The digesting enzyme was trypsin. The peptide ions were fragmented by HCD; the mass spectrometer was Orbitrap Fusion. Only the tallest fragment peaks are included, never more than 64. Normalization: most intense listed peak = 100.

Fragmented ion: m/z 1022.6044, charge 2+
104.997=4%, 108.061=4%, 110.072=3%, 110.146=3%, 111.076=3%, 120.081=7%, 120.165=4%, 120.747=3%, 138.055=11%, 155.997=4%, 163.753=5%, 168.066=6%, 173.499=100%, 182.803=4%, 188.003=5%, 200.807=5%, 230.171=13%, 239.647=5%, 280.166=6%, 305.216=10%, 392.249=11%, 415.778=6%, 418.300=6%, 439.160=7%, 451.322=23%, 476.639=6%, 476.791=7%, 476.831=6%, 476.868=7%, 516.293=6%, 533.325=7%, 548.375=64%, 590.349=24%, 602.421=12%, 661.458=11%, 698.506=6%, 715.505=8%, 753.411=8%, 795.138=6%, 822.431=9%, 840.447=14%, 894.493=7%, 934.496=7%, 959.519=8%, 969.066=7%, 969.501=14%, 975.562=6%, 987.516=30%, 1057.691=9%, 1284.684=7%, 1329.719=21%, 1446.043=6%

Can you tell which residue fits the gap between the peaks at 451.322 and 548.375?
They sit 97.053 apart, and that matches proline (P) (residue mass 97.053).

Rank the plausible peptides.
[TMTpro]-GIDYSFPSLVLPK[TMTpro] [0.98]

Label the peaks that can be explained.
imm. F 120.081
tag ion 305.216
y1 451.322
y2 548.375
b3 590.349
y3 661.458
b4 753.411
b5-H2O 822.431
b5 840.447
a6 959.519
b6-H2O 969.501
b6 987.516
y7 1057.691
b9 1284.684

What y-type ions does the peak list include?
y1, y2, y3 and y7.

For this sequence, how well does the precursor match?
The expected m/z is 1022.6024, making the error +2.0 ppm.

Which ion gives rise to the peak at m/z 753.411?
mz=753.411; ion=b4; description=the first 4 residues (GIDY), charge 1+